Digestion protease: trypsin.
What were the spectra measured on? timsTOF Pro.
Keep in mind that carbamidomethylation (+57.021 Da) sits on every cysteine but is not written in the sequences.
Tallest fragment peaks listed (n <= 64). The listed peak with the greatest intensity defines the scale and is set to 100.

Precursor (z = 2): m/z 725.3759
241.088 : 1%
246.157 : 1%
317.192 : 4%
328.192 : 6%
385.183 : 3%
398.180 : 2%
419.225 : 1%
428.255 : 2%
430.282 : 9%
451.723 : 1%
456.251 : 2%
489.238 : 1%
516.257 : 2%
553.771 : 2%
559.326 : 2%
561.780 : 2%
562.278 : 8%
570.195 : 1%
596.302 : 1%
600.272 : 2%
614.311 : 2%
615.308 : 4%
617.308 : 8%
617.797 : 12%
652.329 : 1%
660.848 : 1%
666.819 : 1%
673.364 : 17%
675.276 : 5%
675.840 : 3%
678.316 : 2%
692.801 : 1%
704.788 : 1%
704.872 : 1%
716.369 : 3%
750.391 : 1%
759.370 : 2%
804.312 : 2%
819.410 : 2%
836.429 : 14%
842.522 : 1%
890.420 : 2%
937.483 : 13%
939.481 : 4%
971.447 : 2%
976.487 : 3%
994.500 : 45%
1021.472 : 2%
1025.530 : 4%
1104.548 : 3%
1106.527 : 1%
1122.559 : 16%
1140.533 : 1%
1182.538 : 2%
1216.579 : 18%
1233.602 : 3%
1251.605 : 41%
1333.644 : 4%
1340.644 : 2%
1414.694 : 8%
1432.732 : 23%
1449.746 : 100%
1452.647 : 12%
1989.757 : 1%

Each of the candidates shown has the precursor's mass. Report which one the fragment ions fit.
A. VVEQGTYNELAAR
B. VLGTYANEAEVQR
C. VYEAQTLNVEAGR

Choice A, VVEQGTYNELAAR.

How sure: 99%
Ion assignments:
- y2, 246.157
- y3, 317.192
- y4, 430.282
- y5, 559.326
- y6, 673.364
- y7, 836.429
- y8, 937.483
- y9, 994.500
- y10, 1122.559
- y10 2+, 561.780
- y11, 1251.605
- y12 2+, 675.840
- b3, 328.192
- b4, 456.251
- b6, 614.311
- y7-NH3, 819.410
- y9-H2O, 976.487
- y9-NH3 2+, 489.238
- y10-H2O, 1104.548
- y11-H2O, 1233.602
- y11-H2O 2+, 617.308
- y11-NH3 2+, 617.797
- y12-NH3, 1333.644
- y12-H2O 2+, 666.819
- b6-H2O, 596.302
- b7-H2O, 759.370
- a4, 428.255
- precursor-H2O 2+, 716.369
- precursor, 1449.746